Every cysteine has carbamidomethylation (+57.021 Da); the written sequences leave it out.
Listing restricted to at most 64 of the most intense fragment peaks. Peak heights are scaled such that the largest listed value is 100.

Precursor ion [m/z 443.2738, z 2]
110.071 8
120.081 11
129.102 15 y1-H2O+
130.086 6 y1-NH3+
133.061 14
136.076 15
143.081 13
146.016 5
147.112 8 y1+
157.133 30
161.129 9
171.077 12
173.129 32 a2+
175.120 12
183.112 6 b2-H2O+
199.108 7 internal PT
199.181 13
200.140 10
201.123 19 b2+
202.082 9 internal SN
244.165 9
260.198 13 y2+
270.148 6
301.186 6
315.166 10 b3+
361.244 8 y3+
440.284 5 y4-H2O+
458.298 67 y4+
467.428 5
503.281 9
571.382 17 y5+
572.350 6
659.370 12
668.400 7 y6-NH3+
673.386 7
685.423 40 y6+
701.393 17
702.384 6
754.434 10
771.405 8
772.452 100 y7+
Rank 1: LSNIPTIK 0.99
Molecular formula: C40H72N10O12
Theoretical neutral mass: 884.5331 Da
Bond coverage: 7 of 7
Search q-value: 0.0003
Source protein: Glutathione S-transferase A4 (GSTA4, O15217)
Location: 188-195
Precursor neutral mass: 884.533 Da

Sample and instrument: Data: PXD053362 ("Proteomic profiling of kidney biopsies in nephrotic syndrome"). The sample comes from Homo sapiens. The enzyme used for digestion was trypsin. Setup: Orbitrap Exploris 480, HCD.